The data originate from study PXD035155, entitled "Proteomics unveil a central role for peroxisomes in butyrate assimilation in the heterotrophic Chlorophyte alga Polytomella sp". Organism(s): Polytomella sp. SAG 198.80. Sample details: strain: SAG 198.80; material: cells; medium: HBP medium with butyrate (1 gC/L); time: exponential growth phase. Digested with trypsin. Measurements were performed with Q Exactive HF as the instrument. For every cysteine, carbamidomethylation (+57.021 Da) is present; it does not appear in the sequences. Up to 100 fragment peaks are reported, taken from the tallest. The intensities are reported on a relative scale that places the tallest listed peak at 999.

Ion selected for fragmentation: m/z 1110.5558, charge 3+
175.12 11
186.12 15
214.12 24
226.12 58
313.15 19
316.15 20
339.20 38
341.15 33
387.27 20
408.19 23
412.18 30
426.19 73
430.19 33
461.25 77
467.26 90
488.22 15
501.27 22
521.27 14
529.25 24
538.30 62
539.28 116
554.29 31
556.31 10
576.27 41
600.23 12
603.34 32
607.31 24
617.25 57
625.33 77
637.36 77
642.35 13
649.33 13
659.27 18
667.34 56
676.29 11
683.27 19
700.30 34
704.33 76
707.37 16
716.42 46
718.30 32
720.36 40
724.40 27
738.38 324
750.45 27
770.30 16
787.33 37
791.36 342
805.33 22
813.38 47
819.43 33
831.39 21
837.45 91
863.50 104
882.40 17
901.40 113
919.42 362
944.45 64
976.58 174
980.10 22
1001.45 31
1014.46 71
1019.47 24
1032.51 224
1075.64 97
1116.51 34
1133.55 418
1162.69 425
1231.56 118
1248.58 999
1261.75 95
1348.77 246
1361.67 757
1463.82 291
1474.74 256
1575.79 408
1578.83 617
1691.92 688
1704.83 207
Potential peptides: {"(ac)-ASPQLQAVITSPENFETLIDTLQSQDNTAR": 0.99}
PTMs: acetylation on the N-terminus; Precursor mass error: +1.0 ppm; Bond coverage: 18 of 29; Protein: TOG domain-containing protein (PPAR00522_LOCUS16125, A0A7S0VCH6); Observed mass: 3328.646 Da
What each peak is: 1248.58: y11; 1361.67: y12; 1133.55: y10; 1575.79: y14; 919.42: y8; 791.36: y7; 738.38: b7; 1474.74: y13; 1032.51: y9; 1704.83: y15; 1231.56: y11-NH3; 539.28: b5; 901.40: y8-H2O; 837.45: b8; 467.26: internal PQLQ; 637.36: internal PQLQAV; 461.25: y4; 704.33: y6; 426.19: b4; 538.30: internal PQLQA; 226.12: internal PQ; 617.25: internal PENFE; 667.34: b6; 576.27: y5; 720.36: b7-H2O; 339.20: internal PQL; 1116.51: y10-NH3; 341.15: internal PEN; 819.43: b8-H2O; 718.30: internal PENFET; 408.19: b4-H2O; 313.15: internal SPQ; 488.22: internal PENF; 521.27: b5-H2O; 649.33: b6-H2O; 175.12: y1